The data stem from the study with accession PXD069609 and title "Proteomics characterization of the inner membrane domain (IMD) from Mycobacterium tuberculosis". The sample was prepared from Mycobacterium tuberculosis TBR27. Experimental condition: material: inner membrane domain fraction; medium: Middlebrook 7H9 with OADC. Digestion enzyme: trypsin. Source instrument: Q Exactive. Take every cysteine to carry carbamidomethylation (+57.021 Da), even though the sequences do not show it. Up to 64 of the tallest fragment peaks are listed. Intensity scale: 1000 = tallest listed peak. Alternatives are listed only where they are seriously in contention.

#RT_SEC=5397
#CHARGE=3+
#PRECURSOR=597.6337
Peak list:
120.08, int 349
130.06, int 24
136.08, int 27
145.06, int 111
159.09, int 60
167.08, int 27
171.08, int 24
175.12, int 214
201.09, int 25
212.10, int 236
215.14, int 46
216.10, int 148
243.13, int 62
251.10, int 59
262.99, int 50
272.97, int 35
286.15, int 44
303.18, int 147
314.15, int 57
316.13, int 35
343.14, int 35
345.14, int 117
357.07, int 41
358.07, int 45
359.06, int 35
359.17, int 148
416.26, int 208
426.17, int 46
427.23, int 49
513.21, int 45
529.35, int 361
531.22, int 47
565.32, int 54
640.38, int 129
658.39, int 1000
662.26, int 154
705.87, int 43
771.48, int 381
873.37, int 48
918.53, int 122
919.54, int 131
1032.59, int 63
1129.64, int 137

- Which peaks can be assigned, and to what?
  immonium F at 120.08; b2 at 145.06; immonium W at 159.09; y1 at 175.12; internal AE at 201.09; internal PN at 212.10; internal IE-CO at 215.14; b3 at 216.10; internal IE at 243.13; y2-NH3 at 286.15; y2 at 303.18; internal EW at 316.13; internal MPN at 343.14; b4 at 345.14; internal PNF at 359.17; y3 at 416.26; b5-H2O at 513.21; y4 at 529.35; b5 at 531.22; y9++ at 565.32; y5-H2O at 640.38; y5 at 658.39; b6 at 662.26; y6 at 771.48; y7 at 918.53; y7 iso1 at 919.54; y8 at 1032.59; y9 at 1129.64

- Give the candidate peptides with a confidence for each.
  1) SGAEWMPNFIELLQR (0.99)

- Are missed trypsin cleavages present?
  No, none.